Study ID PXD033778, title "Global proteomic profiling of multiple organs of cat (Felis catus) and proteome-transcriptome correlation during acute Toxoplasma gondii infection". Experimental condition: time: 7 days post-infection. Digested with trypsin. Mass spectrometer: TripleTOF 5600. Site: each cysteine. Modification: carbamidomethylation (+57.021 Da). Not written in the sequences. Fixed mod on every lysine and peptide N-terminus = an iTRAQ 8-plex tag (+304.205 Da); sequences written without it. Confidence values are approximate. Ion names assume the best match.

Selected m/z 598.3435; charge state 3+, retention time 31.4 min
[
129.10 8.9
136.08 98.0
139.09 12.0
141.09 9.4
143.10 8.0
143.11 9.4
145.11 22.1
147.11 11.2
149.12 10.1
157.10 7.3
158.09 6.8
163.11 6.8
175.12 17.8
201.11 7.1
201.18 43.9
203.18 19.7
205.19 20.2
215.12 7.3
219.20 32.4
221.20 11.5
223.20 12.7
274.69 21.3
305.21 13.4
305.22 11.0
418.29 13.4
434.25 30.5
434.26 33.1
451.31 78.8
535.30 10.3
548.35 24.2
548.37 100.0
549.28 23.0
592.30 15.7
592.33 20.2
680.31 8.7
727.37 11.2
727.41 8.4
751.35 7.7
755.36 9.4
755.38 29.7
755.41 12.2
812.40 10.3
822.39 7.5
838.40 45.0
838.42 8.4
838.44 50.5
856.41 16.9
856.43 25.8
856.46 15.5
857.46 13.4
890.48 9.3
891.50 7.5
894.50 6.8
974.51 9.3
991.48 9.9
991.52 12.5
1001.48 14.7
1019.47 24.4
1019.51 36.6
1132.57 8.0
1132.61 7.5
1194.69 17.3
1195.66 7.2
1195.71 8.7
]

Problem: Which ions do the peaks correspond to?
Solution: y1 (451.31) | y2 (548.37) | y2^2+ (274.69) | b1 (434.26) | b2 (535.30) | b3 (592.33) | b4 (755.38) | b5 (856.43) | b6 (1019.51) | b7 (1132.57) | b5-H2O (838.42) | b6-H2O (1001.48) | Y immonium (136.08)

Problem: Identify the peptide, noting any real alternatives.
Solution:
  ETGYTYILPK - high

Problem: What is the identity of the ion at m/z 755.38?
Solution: The ion b4 gives the peak at m/z 755.38; it corresponds to the first 4 residues (ETGY), charge 1+.

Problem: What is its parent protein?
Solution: MPN domain-containing protein (PRPF8, A0ABI8AJX8), residues 2134 to 2143.

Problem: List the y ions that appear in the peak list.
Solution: y1 and y2.